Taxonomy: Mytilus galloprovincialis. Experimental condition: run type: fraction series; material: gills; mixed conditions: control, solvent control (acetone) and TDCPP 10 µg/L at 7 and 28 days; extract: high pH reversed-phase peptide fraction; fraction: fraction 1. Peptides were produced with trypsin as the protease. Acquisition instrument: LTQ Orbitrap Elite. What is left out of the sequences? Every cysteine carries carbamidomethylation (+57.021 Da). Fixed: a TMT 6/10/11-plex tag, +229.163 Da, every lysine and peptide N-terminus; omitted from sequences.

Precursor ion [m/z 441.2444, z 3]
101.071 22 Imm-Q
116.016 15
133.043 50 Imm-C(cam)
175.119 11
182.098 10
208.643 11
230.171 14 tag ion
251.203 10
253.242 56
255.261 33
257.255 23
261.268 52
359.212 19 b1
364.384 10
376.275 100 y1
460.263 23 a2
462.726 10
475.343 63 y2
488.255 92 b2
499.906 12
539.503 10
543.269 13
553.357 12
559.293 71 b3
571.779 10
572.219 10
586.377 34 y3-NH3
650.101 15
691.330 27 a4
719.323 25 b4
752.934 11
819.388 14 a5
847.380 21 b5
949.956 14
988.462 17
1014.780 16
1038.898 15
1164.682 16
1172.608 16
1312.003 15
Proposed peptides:
* EEACQVK (prob. 99%)
Molecular formula: C50[13C]8H98N12[15N]2O18S
Calculated monoisotopic mass: 1320.7113 Da
Bonds covered: 6 of 6
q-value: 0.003
Protein: Uncharacterized protein (MGAL_10B077028, A0A8B6EEE8)
Position in protein: 43-49
Observed mass: 1320.711 Da
Order taken from the database: none